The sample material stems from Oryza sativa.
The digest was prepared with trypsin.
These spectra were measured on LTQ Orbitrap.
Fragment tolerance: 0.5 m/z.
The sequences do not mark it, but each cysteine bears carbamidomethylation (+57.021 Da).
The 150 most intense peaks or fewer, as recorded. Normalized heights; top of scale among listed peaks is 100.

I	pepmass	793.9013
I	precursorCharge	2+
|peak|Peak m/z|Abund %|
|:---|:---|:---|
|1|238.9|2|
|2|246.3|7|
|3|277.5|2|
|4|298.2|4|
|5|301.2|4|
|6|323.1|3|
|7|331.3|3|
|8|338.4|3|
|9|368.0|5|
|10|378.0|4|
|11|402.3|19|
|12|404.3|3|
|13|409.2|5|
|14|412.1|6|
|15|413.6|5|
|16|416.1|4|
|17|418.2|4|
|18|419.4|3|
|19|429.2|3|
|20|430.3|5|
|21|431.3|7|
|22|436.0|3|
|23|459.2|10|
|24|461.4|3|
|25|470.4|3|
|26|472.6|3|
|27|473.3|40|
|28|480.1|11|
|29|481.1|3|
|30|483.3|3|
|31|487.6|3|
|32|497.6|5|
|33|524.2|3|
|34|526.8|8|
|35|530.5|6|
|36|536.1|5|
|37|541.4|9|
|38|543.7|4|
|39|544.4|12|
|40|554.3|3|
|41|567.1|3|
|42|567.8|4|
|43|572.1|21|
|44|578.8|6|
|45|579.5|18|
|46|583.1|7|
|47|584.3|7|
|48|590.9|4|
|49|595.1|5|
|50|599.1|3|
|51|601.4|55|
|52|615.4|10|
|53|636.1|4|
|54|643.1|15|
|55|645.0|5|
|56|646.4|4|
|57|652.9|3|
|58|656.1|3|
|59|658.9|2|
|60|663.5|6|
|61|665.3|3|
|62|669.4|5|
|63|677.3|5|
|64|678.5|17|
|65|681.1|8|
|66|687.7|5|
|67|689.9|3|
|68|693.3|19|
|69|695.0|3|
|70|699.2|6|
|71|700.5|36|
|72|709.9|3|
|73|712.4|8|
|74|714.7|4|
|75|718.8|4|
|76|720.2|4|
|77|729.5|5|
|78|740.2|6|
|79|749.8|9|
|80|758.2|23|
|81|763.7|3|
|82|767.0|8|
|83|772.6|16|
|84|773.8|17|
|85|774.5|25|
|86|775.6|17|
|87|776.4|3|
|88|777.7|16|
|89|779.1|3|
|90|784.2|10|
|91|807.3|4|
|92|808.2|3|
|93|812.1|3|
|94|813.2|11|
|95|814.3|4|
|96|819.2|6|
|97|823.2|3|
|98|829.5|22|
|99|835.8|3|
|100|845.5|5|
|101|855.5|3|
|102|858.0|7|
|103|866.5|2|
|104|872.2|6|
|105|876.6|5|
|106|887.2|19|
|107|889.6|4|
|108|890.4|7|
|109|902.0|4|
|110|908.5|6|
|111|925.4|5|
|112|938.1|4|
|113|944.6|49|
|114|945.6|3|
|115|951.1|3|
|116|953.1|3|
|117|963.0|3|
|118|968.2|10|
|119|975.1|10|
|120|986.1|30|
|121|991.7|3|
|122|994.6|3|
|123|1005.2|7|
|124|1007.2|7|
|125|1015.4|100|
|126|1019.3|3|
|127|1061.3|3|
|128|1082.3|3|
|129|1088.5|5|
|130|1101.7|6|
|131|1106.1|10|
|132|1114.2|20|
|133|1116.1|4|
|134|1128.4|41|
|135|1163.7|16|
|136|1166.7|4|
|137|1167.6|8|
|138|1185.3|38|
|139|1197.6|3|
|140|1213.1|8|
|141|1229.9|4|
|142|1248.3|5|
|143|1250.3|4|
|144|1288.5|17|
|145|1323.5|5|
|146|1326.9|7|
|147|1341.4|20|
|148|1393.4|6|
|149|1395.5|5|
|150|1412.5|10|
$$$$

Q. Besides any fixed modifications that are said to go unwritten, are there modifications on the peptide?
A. No, none.

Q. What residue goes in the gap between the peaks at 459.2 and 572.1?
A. gap=112.9; residue=leucine or isoleucine (L/I); residue mass=113.1

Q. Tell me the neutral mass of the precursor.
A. Mass (neutral) 1585.788 Da, computed as (m/z − 1.00728) × 2.

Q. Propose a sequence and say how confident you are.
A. AGGLCIADEVQAGVAR
Confidence in the match: almost certain, 99%

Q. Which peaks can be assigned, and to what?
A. 1015.4 (y10+), 601.4 (y6+), 944.6 (y9+), 1128.4 (y11+), 473.3 (y5+), 1185.3 (b12+), 700.5 (y7+), 986.1 (b10+), 758.2 (b8+), 829.5 (y8+), 572.1 (b6+), 1114.2 (b11+), 1341.4 (b14+), 887.2 (b9+), 402.3 (y4+), 1288.5 (y12+), 643.1 (b7+), 459.2 (b5+), 1412.5 (b15+), 740.2 (b8-H2O+), 1323.5 (b14-H2O+), 1395.5 (b15-NH3+), 945.6 (y9+ M+1)